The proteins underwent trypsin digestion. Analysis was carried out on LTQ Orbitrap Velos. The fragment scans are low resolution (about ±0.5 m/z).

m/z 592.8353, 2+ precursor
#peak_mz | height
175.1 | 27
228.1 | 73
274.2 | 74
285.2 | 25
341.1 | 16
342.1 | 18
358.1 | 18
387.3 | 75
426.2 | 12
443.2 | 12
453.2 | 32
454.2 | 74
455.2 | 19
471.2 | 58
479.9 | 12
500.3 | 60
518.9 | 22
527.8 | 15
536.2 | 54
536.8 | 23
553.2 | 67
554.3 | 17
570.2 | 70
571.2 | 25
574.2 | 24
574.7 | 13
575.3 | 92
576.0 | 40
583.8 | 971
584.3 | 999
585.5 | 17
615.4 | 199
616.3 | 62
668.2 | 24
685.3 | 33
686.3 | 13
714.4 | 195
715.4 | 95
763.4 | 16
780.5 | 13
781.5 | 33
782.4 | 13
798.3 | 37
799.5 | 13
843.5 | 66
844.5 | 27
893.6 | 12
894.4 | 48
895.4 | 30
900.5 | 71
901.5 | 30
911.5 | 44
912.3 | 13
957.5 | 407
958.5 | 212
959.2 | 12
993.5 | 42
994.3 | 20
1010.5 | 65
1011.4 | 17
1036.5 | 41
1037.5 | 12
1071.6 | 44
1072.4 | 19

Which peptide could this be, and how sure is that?
  LNLTQGNAVVR, probability 0.85
  none of these, probability 0.15

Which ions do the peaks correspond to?
175.1  y1
228.1  b2
274.2  y2
553.2  b5-NH3
554.3  b5-NH3 isotope
570.2  b5
571.2  b5 isotope
583.8  precursor-H2O 2+
615.4  y6
616.3  y6 isotope
894.4  b9-NH3
895.4  b9-NH3 isotope
911.5  b9
912.3  b9 isotope
957.5  y9
958.5  y9 isotope
993.5  b10-NH3
1010.5  b10
1011.4  b10 isotope
1071.6  y10
1072.4  y10 isotope

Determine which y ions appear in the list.
y1, y2, y6, y9 and y10.